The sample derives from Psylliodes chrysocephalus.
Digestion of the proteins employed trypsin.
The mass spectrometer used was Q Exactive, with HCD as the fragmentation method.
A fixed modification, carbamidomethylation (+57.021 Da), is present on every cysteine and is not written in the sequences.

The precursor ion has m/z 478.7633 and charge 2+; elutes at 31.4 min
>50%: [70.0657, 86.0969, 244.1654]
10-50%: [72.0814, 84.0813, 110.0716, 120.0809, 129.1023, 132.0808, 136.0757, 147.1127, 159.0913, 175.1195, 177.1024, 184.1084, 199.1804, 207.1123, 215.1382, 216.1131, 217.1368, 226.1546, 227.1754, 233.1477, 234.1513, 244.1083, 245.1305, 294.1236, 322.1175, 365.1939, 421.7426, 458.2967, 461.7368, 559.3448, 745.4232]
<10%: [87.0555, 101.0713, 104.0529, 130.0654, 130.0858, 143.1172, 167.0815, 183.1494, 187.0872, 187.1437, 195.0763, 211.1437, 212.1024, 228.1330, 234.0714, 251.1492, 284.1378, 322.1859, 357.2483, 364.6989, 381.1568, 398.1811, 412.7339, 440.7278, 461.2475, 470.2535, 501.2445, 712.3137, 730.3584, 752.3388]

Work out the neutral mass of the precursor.
First m/z − 1.00728, then × 2: 955.512 Da.

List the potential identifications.
NPWTTLPK
Confidence in the match: very high, 99%

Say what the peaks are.
147.1127: y(1) | 244.1654: y(2) | 357.2483: y(3) | 458.2967: y(4) | 559.3448: y(5) | 745.4232: y(6) | 421.7426: y(7)²⁺ | 212.1024: b(2) | 398.1811: b(3) | 129.1023: y(1)-H2O | 130.0858: y(1)-NH3 | 226.1546: y(2)-H2O | 364.6989: y(6)-NH3²⁺ | 412.7339: y(7)-H2O²⁺ | 195.0763: b(2)-NH3 | 381.1568: b(3)-NH3 | 87.0555: a(1) | 184.1084: a(2) | 470.2535: precursor-NH3²⁺ | 183.1494: int. LP-CO | 187.1437: int. TL-CO | 211.1437: int. LP | 215.1382: int. TL | 284.1378: int. PW | 70.0657: imm(P) | 84.0813: imm(K-NH3) | 86.0969: imm(L/I) | 159.0913: imm(W)

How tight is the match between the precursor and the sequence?
Computed m/z 478.7636, giving -0.7 ppm error.